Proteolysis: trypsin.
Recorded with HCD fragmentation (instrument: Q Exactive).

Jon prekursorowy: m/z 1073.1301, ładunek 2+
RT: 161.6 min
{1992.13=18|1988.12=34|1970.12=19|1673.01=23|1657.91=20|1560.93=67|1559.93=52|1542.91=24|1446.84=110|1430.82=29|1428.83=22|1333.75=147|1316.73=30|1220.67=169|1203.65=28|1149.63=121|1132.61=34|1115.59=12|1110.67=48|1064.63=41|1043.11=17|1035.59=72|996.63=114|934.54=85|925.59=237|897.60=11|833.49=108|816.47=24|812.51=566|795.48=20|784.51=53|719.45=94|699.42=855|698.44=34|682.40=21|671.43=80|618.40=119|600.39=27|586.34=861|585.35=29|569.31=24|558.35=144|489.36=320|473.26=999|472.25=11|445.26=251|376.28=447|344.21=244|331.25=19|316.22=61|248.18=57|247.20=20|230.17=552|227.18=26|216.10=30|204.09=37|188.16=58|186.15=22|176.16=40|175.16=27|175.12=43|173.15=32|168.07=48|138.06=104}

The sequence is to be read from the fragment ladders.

Neutral mass 2144.246 Da (precursor m/z 1073.1301, 2+).

Start at 19.018 (water plus a proton) and follow the y series from the C-terminus:
y1 376.28: +357.26 = K(+229.16)
y2 489.36: +113.08 = L/I
y3 618.40: +129.04 = E
y4 719.45: +101.05 = T
y5 833.49: +114.04 = N
y6 934.54: +101.05 = T
y7 1035.59: +101.05 = T
y8 1149.63: +114.04 = N
y9 1220.67: +71.04 = A
y10 1333.75: +113.08 = L/I
y11 1446.84: +113.09 = L/I
y12 1559.93: +113.09 = L/I
y13 1673.01: +113.08 = L/I
Difference between MH+ and the last y ion: 472.24 = tentatively D + Q, or E + N, after taking off the terminal +229.16, order unknown

Series: b; read from: N-terminus; start: a proton (1.007):
b1 344.21: +343.20 = N with the terminal +229.16
b2 473.26: +129.05 = E
b3 586.34: +113.08 = L/I
b4 699.42: +113.08 = L/I
b5 812.51: +113.09 = L/I
b6 925.59: +113.08 = L/I
b7 996.63: +71.04 = A
b8 1110.67: +114.04 = N

Peptide match [TMT6plex]-NEIIILANTTNTELK[TMT6plex]; calc. mass 2144.246 Da. The mass differences alone cannot distinguish L from I.

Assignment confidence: almost certain, 99%
Fragment annotation:
- b2, 473.26
- b3, 586.34
- b4, 699.42
- b5, 812.51
- cleaved tag, 230.17
- y1, 376.28
- y2, 489.36
- a2, 445.26
- b1, 344.21
- b6, 925.59
- y9, 1220.67
- y10, 1333.75
- a3, 558.35
- y8, 1149.63
- y3, 618.40
- b7, 996.63
- y11, 1446.84
- y5, 833.49
- y4, 719.45
- y6, 934.54
- a4, 671.43
- y7, 1035.59
- y12 13C, 1560.93
- a1, 316.22
- a5, 784.51
- y12, 1559.93
- b8, 1110.67
- y8-17, 1132.61
- y10-17, 1316.73
- internal-NT, 216.10
- y9-17, 1203.65
- y3-18, 600.39
- internal-II, 227.18
- b3-17, 569.31
- y12-17, 1542.91
- y5-17, 816.47
- y13, 1673.01
- y11-18, 1428.83
- b4-17, 682.40
- b5-17, 795.48
- a6, 897.60